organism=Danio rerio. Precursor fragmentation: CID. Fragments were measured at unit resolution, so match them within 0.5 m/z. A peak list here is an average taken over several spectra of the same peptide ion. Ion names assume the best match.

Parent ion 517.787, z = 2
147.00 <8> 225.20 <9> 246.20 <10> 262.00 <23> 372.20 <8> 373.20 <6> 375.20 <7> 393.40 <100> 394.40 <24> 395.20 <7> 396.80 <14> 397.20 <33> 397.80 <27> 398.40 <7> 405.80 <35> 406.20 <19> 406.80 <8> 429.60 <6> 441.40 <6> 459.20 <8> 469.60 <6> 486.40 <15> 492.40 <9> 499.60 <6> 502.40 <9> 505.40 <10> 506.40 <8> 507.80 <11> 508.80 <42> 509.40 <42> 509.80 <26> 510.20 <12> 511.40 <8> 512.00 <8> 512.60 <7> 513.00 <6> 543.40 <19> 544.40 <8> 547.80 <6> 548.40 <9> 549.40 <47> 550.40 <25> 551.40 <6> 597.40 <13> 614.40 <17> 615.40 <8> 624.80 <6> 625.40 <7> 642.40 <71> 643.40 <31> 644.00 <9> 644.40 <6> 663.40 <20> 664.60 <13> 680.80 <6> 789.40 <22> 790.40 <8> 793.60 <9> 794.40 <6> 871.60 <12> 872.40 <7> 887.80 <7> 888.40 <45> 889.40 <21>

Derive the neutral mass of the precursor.
1033.559 Da, which is the difference m/z − 1.00728 multiplied by 2.

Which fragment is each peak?
147.00	y1+
246.20	y2+
393.40	y3+
492.40	y4+
549.40	y5+
663.40	y6+
405.80	y7++
225.20	b2+
372.20	b3+
486.40	b4+
543.40	b5+
642.40	b6+
789.40	b7+
888.40	b8+
375.20	y3-H2O+
625.40	b6-NH3+
871.60	b8-NH3+
508.80	precursor-H2O++
394.40	y3+ isotope
544.40	b5+ isotope
643.40	b6+ isotope
790.40	b7+ isotope
872.40	b8-NH3+ isotope
889.40	b8+ isotope

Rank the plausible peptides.
  Q(-17.03)IFNGVFVK | 0.99

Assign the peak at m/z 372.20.
Peak at m/z 372.20, assigned b3+: the first 3 residues (QIF), charge 1+.

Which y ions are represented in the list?
y1, y2, y3, y4, y5, y6 and y7.

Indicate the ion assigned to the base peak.
m/z 393.40, ion y3+, the last 3 residues (FVK), charge 1+.

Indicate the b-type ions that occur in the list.
b2, b3, b4, b5, b6, b7 and b8.